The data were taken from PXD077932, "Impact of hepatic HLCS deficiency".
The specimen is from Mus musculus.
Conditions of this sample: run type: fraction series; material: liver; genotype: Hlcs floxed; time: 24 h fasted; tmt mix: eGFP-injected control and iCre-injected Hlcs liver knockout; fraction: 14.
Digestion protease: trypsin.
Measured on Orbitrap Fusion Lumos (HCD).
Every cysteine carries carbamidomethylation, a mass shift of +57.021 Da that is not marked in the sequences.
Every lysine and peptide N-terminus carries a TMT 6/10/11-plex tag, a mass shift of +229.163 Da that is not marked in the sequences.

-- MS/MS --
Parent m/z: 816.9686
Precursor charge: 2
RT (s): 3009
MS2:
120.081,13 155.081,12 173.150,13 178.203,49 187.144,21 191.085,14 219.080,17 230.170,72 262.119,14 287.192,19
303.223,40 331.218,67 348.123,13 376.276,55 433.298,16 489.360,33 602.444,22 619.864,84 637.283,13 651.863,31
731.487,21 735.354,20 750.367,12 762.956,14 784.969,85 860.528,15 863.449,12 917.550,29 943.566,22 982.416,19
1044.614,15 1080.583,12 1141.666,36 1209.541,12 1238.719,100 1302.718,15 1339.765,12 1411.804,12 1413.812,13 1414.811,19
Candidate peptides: {"TPPTM(ox)EEILK": "very strong, 99%"}
PTMs: oxidation on M5 | Calculated monoisotopic mass: 1631.9210 Da | Bond coverage: 6 of 9 | Protein: NADH dehydrogenase [ubiquinone] 1 alpha subcomplex assembly factor 2 (Ndufaf2, Q59J78) | Location: 81-90 | Organism: Mus musculus | Observed mass: 1631.923 Da | Residues whose order the peaks leave open: P2-M5
Assignments: {"y(9)-CH4SO": 1238.719, "precursor-CH4SO²⁺": 784.969, "y(9)-CH4SO²⁺": 619.864, "whole tag": 230.170, "b(1)": 331.218, "y(1)": 376.276, "a(1)": 303.223, "y(8)-CH4SO": 1141.666, "y(2)": 489.360, "y(9)²⁺": 651.863, "y(3)": 602.444, "y(6)-CH4SO": 943.566, "y(4)": 731.487, "y(7)-CH4SO": 1044.614, "y(5)": 860.528, "y(9)": 1302.718, "b(8)-CH4SO": 1080.583}